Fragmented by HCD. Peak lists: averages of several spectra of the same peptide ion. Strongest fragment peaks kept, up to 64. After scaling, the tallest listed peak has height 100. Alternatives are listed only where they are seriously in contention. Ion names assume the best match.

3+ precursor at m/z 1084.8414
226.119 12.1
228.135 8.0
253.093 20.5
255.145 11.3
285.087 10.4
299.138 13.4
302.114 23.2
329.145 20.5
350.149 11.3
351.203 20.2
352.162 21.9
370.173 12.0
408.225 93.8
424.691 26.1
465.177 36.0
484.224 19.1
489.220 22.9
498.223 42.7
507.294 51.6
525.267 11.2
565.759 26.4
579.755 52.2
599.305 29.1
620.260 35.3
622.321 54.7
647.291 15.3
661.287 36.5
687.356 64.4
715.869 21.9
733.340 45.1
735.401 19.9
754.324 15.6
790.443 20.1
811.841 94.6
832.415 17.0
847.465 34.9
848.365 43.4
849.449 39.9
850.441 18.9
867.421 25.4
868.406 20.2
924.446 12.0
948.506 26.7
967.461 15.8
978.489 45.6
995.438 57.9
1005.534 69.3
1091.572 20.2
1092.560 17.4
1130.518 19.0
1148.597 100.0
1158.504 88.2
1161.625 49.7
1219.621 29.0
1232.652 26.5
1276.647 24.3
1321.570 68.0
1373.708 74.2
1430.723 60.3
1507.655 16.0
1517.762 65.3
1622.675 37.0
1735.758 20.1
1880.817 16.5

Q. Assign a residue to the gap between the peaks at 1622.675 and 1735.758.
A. It works out to 113.083, which fits leucine or isoleucine (L/I) (residue mass 113.084).

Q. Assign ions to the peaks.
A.
m/z 351.203: y3 +FGK
m/z 408.225: y4 +G
m/z 507.294: y5 +V
m/z 622.321: y6 +D
m/z 735.401: y7 +I
m/z 849.449: y8 +N
m/z 978.489: y9 +E
m/z 1091.572: y10 +L
m/z 1148.597: y11 +G
m/z 1219.621: y12 +A
m/z 1276.647: y13 +G
m/z 1373.708: y14 +P
m/z 687.356: y14^2
m/z 1430.723: y15 +G
m/z 715.869: y15^2
m/z 1517.762: y16 +S
m/z 253.093: b2 +HD
m/z 352.162: b3 +V
m/z 489.220: b4 +H
m/z 620.260: b5 +M
m/z 733.340: b6 +I
m/z 848.365: b7 +D
m/z 424.691: b7^2
m/z 995.438: b8 +F
m/z 498.223: b8^2
m/z 1158.504: b9 +Y
m/z 579.755: b9^2
m/z 1321.570: b10 +Y
m/z 661.287: b10^2
m/z 1507.655: b11 +W
m/z 754.324: b11^2
m/z 1622.675: b12 +D
m/z 811.841: b12^2
m/z 1735.758: b13 +I
m/z 832.415: y8-NH3
m/z 1130.518: a9
m/z 226.119: int PGA
m/z 228.135: int NI
m/z 299.138: int SGPG
m/z 302.114: int WD
m/z 350.149: int YW
m/z 465.177: int YWD
m/z 525.267: int PGAGLE
m/z 850.441: y8 iso1
m/z 1092.560: y10 iso1

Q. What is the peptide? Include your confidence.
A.
1. HDVHMIDFYYWDISGPGAGLENIDVGFGK	very strong, 99%